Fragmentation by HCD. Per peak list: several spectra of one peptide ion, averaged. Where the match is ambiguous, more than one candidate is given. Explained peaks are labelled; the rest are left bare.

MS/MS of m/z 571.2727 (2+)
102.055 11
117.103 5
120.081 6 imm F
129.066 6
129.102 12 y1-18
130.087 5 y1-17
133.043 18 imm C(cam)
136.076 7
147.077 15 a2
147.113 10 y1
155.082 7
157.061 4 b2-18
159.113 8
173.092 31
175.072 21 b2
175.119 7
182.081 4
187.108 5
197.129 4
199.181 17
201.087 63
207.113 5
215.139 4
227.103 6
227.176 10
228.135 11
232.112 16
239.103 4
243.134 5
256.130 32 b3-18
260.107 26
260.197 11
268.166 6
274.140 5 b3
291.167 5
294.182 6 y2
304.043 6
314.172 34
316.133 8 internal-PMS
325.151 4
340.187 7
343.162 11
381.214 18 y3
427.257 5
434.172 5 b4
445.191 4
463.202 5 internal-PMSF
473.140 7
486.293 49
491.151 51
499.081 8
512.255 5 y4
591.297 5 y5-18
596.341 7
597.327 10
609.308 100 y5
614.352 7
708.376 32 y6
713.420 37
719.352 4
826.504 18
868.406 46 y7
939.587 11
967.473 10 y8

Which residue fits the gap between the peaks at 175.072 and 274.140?
The residue matching the gap of 99.068 is valine (V), residue mass 99.068.

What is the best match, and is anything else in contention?
SSVC[Carbamidomethyl]VPMSFK
Assignment confidence: 99%

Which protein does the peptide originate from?
Keratin-associated protein 12-2 (KRTAP12-2, P59991), residues 62 to 71.

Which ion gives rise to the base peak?
You are looking at y5 at m/z 609.308, which corresponds to the last 5 residues (PMSFK), charge 1+.

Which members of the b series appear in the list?
b2, b3 and b4.

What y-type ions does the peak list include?
y1, y2, y3, y4, y5, y6, y7 and y8.